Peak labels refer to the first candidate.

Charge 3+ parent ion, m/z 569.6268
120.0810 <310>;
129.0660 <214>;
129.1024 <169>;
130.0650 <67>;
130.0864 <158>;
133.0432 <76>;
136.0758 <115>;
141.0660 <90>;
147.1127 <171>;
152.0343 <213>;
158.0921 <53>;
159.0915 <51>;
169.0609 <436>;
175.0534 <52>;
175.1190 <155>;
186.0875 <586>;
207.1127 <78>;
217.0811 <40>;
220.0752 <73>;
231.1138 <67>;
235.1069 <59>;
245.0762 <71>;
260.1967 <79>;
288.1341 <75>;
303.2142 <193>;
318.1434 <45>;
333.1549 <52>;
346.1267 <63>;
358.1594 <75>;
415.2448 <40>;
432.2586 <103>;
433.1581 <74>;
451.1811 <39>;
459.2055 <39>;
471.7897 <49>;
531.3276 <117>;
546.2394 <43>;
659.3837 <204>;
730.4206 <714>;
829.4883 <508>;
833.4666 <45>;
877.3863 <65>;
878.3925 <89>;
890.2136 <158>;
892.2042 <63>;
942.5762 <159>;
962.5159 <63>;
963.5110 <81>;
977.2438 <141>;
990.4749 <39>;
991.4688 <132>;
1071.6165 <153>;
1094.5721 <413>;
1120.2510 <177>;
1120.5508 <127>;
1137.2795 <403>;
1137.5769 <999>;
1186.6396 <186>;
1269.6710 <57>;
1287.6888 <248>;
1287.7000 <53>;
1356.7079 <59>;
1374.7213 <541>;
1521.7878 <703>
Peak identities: 175.12 is y1, 303.21 is y2, 432.26 is y3, 531.33 is y4, 659.38 is y5, 730.42 is y6, 829.49 is y7, 415.24 is y7^2, 942.58 is y8, 471.79 is y8^2, 1071.62 is y9, 1186.64 is y10, 1287.69 is y11, 1374.72 is y12, 1521.79 is y13, 186.09 is b2, 333.15 is b3, 878.39 is b8, 1269.67 is y11-18, 1356.71 is y12-18, 169.06 is b2-17, 158.09 is a2, 207.11 is internal FS-28, 217.08 is internal TD, 235.11 is internal FS, 245.08 is internal DE, 346.13 is internal TDE, 358.16 is internal DEL, 433.16 is internal STDE, 451.18 is internal FSTD, 459.21 is internal TDEL, 120.08 is immonium F
Peptide candidates:
1. GQFSTDELVAQVEKR, 99%
Elemental formula: C73H119N21O26
Calculated monoisotopic mass: 1705.8635 Da
Mass error: -2.9 ppm
Matched intensity: 57%
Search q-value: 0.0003
Source protein: Clathrin heavy chain (NEMVEDRAFT_v1g163153, A7RVC0)
Species: Nematostella vectensis

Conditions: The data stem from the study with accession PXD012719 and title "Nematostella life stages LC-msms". The sample analysed here came from Nematostella vectensis. Protease for the digest: trypsin. For these measurements the instrument was Q Exactive. These are deconvoluted peaks, so an ion of higher charge, the precursor included, can appear at its 1+ m/z.